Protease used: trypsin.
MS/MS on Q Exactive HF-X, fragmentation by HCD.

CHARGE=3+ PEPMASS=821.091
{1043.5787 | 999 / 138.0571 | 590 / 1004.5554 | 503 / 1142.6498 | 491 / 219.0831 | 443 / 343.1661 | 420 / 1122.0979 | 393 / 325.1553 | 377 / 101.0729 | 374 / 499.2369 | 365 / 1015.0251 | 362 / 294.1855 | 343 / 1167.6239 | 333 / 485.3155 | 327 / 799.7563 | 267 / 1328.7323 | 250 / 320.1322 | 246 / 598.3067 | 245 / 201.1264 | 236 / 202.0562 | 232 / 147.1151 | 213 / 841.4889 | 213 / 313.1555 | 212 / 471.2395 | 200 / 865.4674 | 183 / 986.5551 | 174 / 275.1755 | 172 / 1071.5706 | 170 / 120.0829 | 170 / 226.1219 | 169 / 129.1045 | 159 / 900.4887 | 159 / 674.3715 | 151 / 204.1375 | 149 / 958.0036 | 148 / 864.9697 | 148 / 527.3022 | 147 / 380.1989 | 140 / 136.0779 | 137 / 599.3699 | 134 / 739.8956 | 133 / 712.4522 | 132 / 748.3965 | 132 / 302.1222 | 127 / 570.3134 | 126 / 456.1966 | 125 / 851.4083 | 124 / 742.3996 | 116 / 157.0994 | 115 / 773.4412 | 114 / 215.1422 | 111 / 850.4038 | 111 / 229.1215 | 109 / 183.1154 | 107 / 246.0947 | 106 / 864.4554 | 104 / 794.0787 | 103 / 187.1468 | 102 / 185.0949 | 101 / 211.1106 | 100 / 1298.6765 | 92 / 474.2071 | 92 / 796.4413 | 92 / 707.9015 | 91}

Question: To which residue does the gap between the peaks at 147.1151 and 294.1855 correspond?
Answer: The observed gap, 147.0704, agrees with the residue mass of phenylalanine (F), 147.0684.

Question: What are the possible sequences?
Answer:
  AM(+15.99)TLNDAHIFVRPDQIAEEFK (confidence 99%)

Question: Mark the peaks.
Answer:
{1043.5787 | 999 ? / 138.0571 | 590 ? / 1004.5554 | 503 ? / 1142.6498 | 491 ? / 219.0831 | 443 b2 / 343.1661 | 420 int. LND / 1122.0979 | 393 y19(2+) / 325.1553 | 377 ? / 101.0729 | 374 immonium Q / 499.2369 | 365 ? / 1015.0251 | 362 y17(2+) / 294.1855 | 343 y2 / 1167.6239 | 333 ? / 485.3155 | 327 ? / 799.7563 | 267 precursor-64(3+) / 1328.7323 | 250 ? / 320.1322 | 246 b3 / 598.3067 | 245 ? / 201.1264 | 236 ? / 202.0562 | 232 ? / 147.1151 | 213 y1 / 841.4889 | 213 ? / 313.1555 | 212 ? / 471.2395 | 200 ? / 865.4674 | 183 y14(2+) M+1 / 986.5551 | 174 ? / 275.1755 | 172 ? / 1071.5706 | 170 y18(2+) / 120.0829 | 170 immonium F / 226.1219 | 169 ? / 129.1045 | 159 y1-18 / 900.4887 | 159 y15(2+) / 674.3715 | 151 ? / 204.1375 | 149 ? / 958.0036 | 148 y16(2+) / 864.9697 | 148 y14(2+) / 527.3022 | 147 ? / 380.1989 | 140 ? / 136.0779 | 137 ? / 599.3699 | 134 ? / 739.8956 | 133 y12(2+) / 712.4522 | 132 ? / 748.3965 | 132 y19(3+) / 302.1222 | 127 b3-18 / 570.3134 | 126 ? / 456.1966 | 125 ? / 851.4083 | 124 ? / 742.3996 | 116 ? / 157.0994 | 115 ? / 773.4412 | 114 ? / 215.1422 | 111 ? / 850.4038 | 111 ? / 229.1215 | 109 ? / 183.1154 | 107 ? / 246.0947 | 106 ? / 864.4554 | 104 y7 / 794.0787 | 103 ? / 187.1468 | 102 ? / 185.0949 | 101 ? / 211.1106 | 100 ? / 1298.6765 | 92 ? / 474.2071 | 92 ? / 796.4413 | 92 y13(2+) / 707.9015 | 91 ?}
Likely also present: SPQWVGGGVVFGPTPR [z=2] - b2 at 185.0949, b3 at 313.1555, b4 at 499.2369, y5 at 527.3022, b5 at 598.3067, y6 at 674.3715, y7 at 773.4412, y10 at 986.5551, y11 at 1043.5787, y12 at 1142.6498, y13 at 1328.7323